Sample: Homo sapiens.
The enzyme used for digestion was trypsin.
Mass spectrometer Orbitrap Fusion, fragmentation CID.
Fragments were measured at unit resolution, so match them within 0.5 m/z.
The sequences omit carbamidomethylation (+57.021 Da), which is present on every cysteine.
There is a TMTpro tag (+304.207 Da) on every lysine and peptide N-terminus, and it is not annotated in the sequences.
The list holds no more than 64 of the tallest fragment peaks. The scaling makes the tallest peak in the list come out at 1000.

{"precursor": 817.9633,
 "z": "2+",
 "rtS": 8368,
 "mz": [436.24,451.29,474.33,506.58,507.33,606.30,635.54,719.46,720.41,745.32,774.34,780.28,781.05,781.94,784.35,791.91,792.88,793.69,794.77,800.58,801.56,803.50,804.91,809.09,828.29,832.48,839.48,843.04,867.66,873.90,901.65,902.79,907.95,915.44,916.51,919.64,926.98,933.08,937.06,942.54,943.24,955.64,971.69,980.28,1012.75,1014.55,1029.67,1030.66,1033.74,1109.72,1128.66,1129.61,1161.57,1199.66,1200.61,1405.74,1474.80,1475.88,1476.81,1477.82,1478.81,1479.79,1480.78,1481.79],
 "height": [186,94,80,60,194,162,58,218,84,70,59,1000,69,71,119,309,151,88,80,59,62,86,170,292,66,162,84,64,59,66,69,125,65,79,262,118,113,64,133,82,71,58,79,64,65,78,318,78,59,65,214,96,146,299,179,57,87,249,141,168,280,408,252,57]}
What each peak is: 436.24 = b1 | 474.33 = y4 | 507.33 = b2 | 606.30 = b3 | 719.46 = b4 | 720.41 = b4 iso1 | 803.50 = y7 | 809.09 = parent-18^2 | 832.48 = b5 | 901.65 = b6-18 | 916.51 = y8 | 919.64 = b6 | 1014.55 = b7-18 | 1029.67 = y9 | 1030.66 = y9 iso1 | 1128.66 = y10 | 1129.61 = y10 iso1 | 1161.57 = b8 | 1199.66 = y11 | 1200.61 = y11 iso1
Proposed sequence: MAVILSLEQGNR
Est. probability: 0.99
Formula: C64[13C]7H124N18[15N]2O21S; Monoisotopic mass: 1633.9146 Da; Mass error: -1.6 ppm; Bonds covered: 7 of 11; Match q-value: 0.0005; Protein: TP53-binding protein 1 (TP53BP1, Q12888); Residues: 1584-1595; Organism: Homo sapiens; Measured neutral mass: 1633.912 Da; Residues the ladder does not order: L7-E8, Q9-R12